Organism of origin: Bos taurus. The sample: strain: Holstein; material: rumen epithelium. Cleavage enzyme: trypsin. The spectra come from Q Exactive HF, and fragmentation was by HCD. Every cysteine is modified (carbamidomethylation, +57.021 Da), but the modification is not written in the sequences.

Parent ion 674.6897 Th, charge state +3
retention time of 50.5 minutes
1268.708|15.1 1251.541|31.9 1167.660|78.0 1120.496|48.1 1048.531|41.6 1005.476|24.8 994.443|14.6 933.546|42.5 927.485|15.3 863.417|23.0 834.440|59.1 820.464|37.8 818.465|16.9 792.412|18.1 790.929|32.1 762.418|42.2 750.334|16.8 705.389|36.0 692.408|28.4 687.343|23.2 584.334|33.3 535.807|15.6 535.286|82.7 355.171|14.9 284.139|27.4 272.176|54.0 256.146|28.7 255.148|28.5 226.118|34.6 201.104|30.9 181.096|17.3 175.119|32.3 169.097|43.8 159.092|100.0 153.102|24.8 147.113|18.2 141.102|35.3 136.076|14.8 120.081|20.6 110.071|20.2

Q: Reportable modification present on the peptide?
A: No, none to report.

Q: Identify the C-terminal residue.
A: Arginine, i.e. R.

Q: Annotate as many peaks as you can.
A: y1 +R 175.119, y6 692.408, y7 +Q 820.464, y8 +L 933.546, y9++ +H 535.807, y10 +P 1167.660, y10++ 584.334, y11 +T 1268.708, y14++ +PGT 762.418, y15++ +G 790.929, y16++ +S 834.440, y17++ +W 927.485, b2 +AP 169.097, a2 141.102, int(PW-CO) 256.146, int(PW) 284.139, immonium H 110.071, immonium F 120.081, immonium W 159.092

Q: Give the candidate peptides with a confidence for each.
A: APWSGPGTTPHLQSIFLGR 99%

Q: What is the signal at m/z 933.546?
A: m/z 933.546 is assigned as y8, that is, the last 8 residues (LQSIFLGR), charge 1+.

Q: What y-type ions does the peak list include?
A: y1, y6, y7, y8, y9, y10, y11, y14, y15, y16 and y17.